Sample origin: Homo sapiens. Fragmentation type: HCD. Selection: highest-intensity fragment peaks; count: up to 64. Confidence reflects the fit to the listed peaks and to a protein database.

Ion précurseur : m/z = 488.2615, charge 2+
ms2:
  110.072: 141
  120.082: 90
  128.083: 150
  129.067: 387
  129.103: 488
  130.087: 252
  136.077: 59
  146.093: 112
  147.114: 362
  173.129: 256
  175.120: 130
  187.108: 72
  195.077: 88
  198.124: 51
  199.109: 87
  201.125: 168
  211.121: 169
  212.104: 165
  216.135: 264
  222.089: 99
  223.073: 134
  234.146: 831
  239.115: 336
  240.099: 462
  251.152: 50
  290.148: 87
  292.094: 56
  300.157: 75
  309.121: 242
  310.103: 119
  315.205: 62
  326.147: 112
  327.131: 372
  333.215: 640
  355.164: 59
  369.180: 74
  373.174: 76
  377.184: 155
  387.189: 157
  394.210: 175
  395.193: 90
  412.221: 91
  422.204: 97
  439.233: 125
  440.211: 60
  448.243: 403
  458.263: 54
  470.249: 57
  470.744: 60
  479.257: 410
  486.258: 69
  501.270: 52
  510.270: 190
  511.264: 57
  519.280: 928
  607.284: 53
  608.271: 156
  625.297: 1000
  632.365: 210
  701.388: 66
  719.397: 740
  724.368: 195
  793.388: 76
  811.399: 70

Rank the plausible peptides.
1. QQSLADVSK | 99%

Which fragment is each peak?
147.114 is y1 | 234.146 is y2 | 333.215 is y3 | 448.243 is y4 | 519.280 is y5 | 632.365 is y6 | 719.397 is y7 | 129.103 is y1-H2O | 130.087 is y1-NH3 | 216.135 is y2-H2O | 315.205 is y3-H2O | 501.270 is y5-H2O | 701.388 is y7-H2O | 239.115 is b2-H2O | 240.099 is b2-NH3 | 326.147 is b3-H2O | 327.131 is b3-NH3 | 439.233 is b4-H2O | 510.270 is b5-H2O | 625.297 is b6-H2O | 724.368 is b7-H2O | 811.399 is b8-H2O | 479.257 is p-H2O 2+ | 173.129 is int. SL-CO | 187.108 is int. VS | 201.125 is int. SL | 300.157 is int. LAD | 373.174 is int. ADVS | 387.189 is int. SLAD

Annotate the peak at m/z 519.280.
At m/z 519.280 the ion is y5, which denotes the last 5 residues (ADVSK), charge 1+.

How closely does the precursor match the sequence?
Theoretical m/z = 488.2589, thus error = +5.3 ppm.

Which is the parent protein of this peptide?
Exocyst complex component 3 (EXOC3, O60645), residues 76 to 84.

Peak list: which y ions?
y1, y2, y3, y4, y5, y6 and y7.